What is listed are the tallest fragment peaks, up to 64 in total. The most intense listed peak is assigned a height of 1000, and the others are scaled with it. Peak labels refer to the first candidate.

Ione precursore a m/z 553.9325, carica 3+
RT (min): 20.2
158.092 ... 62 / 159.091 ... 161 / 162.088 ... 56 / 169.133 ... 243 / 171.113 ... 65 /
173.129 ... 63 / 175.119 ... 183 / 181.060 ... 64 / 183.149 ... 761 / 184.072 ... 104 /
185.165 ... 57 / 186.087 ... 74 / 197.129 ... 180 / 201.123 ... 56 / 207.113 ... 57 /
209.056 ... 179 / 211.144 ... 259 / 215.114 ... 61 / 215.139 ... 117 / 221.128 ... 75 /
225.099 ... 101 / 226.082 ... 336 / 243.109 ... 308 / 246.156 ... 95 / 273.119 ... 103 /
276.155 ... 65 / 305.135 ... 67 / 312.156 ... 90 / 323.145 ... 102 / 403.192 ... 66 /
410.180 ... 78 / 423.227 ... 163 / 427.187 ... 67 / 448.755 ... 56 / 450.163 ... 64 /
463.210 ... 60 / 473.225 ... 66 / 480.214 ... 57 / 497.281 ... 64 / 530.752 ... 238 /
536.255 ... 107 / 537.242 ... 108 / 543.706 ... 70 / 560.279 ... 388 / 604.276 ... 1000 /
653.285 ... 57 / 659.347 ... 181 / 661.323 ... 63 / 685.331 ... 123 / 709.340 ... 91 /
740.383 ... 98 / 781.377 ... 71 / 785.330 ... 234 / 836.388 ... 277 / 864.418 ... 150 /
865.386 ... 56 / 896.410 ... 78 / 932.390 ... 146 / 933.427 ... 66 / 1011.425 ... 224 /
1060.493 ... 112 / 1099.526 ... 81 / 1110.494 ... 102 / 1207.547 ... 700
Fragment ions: y(2) +KE (276.16), y(3) +F (423.23), y(5) +DD (653.29), y(6) +K (781.38), y(8) +DD (1011.43), y(9) +V (1110.49), y(10) +P (1207.55), y(10)++ (604.28), y(12)++ +PI (709.34), b(2) +NQ (243.11), b(2)-H2O (225.10), b(2)-NH3 (226.08), a(2) (215.11), int(PVD) (312.16)
Proposed sequence: NQPIPVDDKDDFKE
Confidence in the match: high
Calculated mass: 1658.7788 Da | Backbone bonds with an ion: 8 of 13 | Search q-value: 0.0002 | Observed mass: 1658.776 Da | Residues whose order the peaks leave open: N1-Q2, P3-I4, K13-E14

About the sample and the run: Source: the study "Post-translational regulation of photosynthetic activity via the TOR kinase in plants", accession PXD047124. Sample: Nicotiana benthamiana. Sample details: material: leaf; treatment: biotin labelling; time: 2 h; extract: streptavidin enrichment of biotinylated proteins. Digestion of the proteins employed trypsin. Data were collected with HCD fragmentation on Q Exactive.